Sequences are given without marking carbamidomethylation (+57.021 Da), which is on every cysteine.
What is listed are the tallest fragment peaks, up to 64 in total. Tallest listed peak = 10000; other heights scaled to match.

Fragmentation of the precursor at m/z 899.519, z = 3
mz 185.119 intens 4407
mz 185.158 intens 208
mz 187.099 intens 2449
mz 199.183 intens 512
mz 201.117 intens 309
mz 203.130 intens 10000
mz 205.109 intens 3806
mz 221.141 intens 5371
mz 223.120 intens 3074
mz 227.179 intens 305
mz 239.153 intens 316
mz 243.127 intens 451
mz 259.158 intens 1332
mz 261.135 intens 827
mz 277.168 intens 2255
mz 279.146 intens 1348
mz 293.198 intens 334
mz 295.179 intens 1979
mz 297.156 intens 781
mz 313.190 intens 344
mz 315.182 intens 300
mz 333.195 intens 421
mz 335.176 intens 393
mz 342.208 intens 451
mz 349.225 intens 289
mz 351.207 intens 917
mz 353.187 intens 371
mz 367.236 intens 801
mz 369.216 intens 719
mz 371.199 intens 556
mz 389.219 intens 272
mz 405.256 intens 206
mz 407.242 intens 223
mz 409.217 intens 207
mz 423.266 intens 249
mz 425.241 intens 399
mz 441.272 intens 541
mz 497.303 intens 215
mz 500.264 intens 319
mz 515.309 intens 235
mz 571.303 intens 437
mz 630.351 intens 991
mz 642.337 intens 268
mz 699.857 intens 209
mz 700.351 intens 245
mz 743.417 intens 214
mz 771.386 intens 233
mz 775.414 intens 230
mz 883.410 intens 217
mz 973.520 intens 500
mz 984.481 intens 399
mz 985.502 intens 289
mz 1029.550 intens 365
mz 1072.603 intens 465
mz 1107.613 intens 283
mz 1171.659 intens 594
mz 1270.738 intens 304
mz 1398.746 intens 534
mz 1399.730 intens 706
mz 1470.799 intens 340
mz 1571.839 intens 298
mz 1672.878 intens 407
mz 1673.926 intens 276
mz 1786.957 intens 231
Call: LLDAAGVASLLTTAEVVVTEIPKEEK
Confidence in the match: strong
Other candidates: none
Chemical formula: C120H206N28O41; Theoretical neutral mass: 2695.4895 Da; Share of listed intensity explained: 9%; Cleavages seen: 11 of 25; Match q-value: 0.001; Protein's organism: Homo sapiens; Peptide ends: one end was not made by the enzyme
Matched peaks: 199.183 a2; 227.179 b2; 342.208 b3; 630.351 y5; 743.417 y6; 973.520 y8; 1072.603 y9; 1171.659 y10; 1270.738 y11; 1470.799 y13; 1571.839 y14; 1672.878 y15

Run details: Biological source: Homo sapiens. Proteolytic enzyme: trypsin. For these measurements the instrument was Q Exactive and fragmentation was done by HCD.